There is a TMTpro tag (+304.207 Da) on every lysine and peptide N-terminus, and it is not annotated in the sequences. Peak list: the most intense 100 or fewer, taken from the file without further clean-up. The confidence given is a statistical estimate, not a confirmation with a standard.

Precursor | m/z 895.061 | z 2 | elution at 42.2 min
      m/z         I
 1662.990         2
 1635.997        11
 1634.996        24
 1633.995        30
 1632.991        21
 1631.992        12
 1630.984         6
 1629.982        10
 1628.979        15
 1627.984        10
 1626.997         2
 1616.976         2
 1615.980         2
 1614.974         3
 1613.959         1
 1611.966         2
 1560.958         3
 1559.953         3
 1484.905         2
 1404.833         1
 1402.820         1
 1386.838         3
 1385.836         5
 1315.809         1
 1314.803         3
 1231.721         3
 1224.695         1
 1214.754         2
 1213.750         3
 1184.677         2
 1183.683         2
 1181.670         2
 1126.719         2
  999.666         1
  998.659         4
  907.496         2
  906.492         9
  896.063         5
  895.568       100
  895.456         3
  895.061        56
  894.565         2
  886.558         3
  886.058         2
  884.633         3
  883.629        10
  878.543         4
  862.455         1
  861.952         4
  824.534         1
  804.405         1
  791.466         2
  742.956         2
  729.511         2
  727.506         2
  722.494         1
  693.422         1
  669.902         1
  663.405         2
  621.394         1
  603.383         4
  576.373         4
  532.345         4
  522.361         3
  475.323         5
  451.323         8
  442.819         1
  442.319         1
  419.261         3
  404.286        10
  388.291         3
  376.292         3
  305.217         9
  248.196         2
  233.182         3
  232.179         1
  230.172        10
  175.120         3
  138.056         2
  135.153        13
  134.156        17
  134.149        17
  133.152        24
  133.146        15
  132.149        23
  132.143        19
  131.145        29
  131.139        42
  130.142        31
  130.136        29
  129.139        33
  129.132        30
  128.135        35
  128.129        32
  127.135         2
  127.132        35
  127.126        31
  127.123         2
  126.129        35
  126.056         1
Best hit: VATSQDKK 0.99
PTMs: only the fixed ones
Elemental formula: C60[13C]21H140N14[15N]6O23
Calculated monoisotopic mass: 1788.0927 Da
Share of listed intensity explained: 76%
Bonds covered: 7 of 7
Source protein: Sodium/potassium-transporting ATPase subunit alpha (Atp1a3, A0A0G2JGX4)
Taxon: Mus musculus
Measured neutral mass: 1788.107 Da
Order not shown by the fragments: none
Matched peaks:
reporter ion: 126.13
reporter ion: 127.12
reporter ion: 127.13
reporter ion: 127.13
reporter ion: 127.14
reporter ion: 128.13
reporter ion: 128.14
reporter ion: 129.13
reporter ion: 129.14
reporter ion: 130.14
reporter ion: 130.14
reporter ion: 131.14
reporter ion: 131.15
reporter ion: 132.14
reporter ion: 132.15
reporter ion: 133.15
reporter ion: 133.15
reporter ion: 134.15
reporter ion: 134.16
reporter ion: 135.15
cleaved tag: 305.22
a1+: 376.29
b1+: 404.29
y1+: 451.32
b2+: 475.32
b3+: 576.37
b4+: 663.41
b7++: 669.90
y7++: 693.42
b5+: 791.47
y2+: 883.63
y2+ M+1: 884.63
prec-H2O++: 886.06
prec-H2O++ M+1: 886.56
prec++: 895.06
prec++ M+1: 895.57
prec++ M+2: 896.06
b6+: 906.49
b6+ M+1: 907.50
y3+: 998.66
y3+ M+1: 999.67
y4+: 1126.72
y5+: 1213.75
y5+ M+1: 1214.75
y6+: 1314.80
y6+ M+1: 1315.81
y7+: 1385.84
y7+ M+1: 1386.84

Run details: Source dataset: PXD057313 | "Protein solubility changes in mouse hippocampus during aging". Biological source: Mus musculus. Sample conditions: run type: fraction series; material: hippocampus; fraction: 9. Proteins were subjected to digestion with trypsin. Instrument: Orbitrap Exploris 480, HCD.